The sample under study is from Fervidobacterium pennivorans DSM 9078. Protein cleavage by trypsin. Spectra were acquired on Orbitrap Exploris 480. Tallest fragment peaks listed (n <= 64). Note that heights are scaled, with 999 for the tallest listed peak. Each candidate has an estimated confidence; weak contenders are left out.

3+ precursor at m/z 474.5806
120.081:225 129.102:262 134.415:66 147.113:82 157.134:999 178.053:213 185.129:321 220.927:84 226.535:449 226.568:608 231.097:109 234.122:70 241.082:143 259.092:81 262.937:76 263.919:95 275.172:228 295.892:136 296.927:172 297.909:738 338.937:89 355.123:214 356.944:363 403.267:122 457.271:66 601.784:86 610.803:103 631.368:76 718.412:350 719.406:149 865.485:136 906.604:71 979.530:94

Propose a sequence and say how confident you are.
{"ALEENFSDIKGAK": 0.99}

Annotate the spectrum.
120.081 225 imm F
129.102 262 y1-H2O
134.415 66 none
147.113 82 y1
157.134 999 a2
178.053 213 none
185.129 321 b2
220.927 84 none
226.535 449 none
226.568 608 none
231.097 109 none
234.122 70 none
241.082 143 none
259.092 81 none
262.937 76 none
263.919 95 none
275.172 228 y3
295.892 136 none
296.927 172 none
297.909 738 none
338.937 89 none
355.123 214 none
356.944 363 none
403.267 122 y4
457.271 66 none
601.784 86 none
610.803 103 none
631.368 76 none
718.412 350 y7
719.406 149 none
865.485 136 y8
906.604 71 none
979.530 94 y9

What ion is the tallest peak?
The ion observed at m/z 157.134 is a2. It represents the first 2 residues (AL), charge 1+, minus CO.

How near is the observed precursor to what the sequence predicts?
+0.1 ppm, based on a calculated m/z of 474.5805.

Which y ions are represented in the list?
y1, y3, y4, y7, y8 and y9.

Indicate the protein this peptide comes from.
Transcriptional regulator with HTH domain and aminotransferase domain (Ferpe_0343, H9UAE1), residues 316 to 328.